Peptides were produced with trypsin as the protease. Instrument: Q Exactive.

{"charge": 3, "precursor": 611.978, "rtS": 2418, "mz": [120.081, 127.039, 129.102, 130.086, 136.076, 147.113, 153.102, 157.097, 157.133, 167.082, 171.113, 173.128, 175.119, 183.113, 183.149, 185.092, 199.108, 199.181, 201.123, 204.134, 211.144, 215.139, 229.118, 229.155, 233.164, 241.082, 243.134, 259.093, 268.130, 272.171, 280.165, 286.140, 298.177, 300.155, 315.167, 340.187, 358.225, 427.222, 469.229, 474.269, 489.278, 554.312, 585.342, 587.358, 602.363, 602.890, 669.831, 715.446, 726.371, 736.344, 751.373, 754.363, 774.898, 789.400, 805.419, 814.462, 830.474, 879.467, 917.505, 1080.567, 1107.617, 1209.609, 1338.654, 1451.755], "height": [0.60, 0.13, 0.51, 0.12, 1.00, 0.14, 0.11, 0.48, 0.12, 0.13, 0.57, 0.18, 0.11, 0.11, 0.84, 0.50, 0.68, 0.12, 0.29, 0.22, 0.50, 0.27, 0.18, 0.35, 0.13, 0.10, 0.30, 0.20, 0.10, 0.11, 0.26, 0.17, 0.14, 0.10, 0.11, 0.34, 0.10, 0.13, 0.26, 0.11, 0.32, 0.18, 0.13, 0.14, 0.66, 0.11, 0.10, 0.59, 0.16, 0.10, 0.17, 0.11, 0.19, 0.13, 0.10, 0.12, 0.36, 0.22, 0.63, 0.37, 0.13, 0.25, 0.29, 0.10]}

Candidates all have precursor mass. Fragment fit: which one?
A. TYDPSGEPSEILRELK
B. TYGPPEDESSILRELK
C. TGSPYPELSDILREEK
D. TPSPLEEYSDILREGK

Option D. Compare the matched b and y ions: 1 for A, 1 for B, 1 for C and 17 for D.

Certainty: near certain, 99%
Explained peaks: y1-H2O at 129.102, y1-NH3 at 130.086, immonium Y at 136.076, y1 at 147.113, int(PS-CO) at 157.097, int(PS-H2O) at 167.082, a2 at 171.113, int(PL-CO) at 183.149, int(PS) at 185.092, b2 at 199.108, int(DI-CO) at 201.123, y2 at 204.134, int(PL) at 211.144, int(LE-CO) at 215.139, int(DI) at 229.118, int(EE-H2O) at 241.082, int(LE) at 243.134, int(EE) at 259.093, b3-H2O at 268.130, int(SPL-H2O) at 280.165, b3 at 286.140, int(SPL) at 298.177, y3-H2O at 315.167, int(PLE) at 340.187, y6^2 at 358.225, int(SPLE) at 427.222, int(PLEE) at 469.229, y4 at 489.278, y5 at 602.363, y11^2 at 669.831, y6 at 715.446, y12^2 at 726.371, b7-H2O at 736.344, b7 at 754.363, y13^2 at 774.898, y7 at 830.474, y8 at 917.505, y9 at 1080.567, y10 at 1209.609, y11 at 1338.654